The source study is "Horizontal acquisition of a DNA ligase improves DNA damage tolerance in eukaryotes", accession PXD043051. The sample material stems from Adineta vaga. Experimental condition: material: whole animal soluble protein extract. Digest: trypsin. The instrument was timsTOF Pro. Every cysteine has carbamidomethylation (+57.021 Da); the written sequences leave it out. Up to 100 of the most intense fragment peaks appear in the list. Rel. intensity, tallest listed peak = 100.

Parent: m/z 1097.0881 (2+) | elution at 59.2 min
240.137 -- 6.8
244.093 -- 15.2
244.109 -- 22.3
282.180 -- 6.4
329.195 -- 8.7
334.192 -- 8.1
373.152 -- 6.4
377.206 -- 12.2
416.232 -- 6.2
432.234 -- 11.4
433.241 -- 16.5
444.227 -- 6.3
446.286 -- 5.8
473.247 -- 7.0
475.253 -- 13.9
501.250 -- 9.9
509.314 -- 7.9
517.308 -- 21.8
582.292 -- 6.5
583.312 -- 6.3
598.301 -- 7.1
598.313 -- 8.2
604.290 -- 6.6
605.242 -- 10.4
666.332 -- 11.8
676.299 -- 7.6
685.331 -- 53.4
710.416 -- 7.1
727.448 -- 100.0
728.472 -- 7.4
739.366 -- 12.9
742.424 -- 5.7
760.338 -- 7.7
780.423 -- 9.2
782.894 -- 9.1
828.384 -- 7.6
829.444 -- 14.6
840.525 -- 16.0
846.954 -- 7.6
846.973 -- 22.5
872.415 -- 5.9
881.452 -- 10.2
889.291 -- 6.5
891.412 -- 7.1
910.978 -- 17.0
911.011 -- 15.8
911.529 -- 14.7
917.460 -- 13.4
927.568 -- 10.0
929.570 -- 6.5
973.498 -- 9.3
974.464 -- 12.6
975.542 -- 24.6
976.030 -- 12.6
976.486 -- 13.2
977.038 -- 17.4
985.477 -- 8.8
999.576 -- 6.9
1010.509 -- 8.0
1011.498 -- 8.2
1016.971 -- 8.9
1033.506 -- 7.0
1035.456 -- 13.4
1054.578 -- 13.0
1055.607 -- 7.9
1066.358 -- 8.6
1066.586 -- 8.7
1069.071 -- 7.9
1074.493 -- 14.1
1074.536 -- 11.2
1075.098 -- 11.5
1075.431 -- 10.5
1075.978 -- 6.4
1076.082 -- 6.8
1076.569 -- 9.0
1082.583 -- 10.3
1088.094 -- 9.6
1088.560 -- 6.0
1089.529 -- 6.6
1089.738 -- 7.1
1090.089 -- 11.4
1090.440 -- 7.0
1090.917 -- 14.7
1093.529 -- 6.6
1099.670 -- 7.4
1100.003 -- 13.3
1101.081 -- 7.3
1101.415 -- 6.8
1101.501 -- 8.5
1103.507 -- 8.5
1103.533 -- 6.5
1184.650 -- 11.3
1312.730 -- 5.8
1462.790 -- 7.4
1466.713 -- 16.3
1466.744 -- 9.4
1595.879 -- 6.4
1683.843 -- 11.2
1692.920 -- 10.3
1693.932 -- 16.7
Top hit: GWEKPSPVQEQSIPIALTGR (secure)
Calculated mass: 2192.1590 Da
Matched intensity: 38%
Bond coverage: 12 of 19
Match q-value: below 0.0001
Order not shown by the fragments: G1-W2, P7-V8, P14-I15, A16-R20
Peak assignments: {"y_7": 727.448, "b_6": 685.331, "y_18++": 975.542, "y_16++": 846.973, "b_2": 244.109, "y_5": 517.308, "y_16 M+1": 1693.932, "b_13": 1466.713, "y_8": 840.525, "y_17++": 911.011, "y_11": 1184.650, "y_16": 1692.920, "b_8": 881.452, "y_9": 927.568, "b_4": 501.250, "p-H2O++": 1088.094, "y_10": 1055.607, "b_5": 598.301, "y_7-NH3": 710.416, "int(PVQEQ)": 582.292, "int(PIA)": 282.180, "b_3": 373.152, "y_15": 1595.879, "int(WEK)": 444.227, "p-NH3++": 1088.560, "y_12": 1312.730}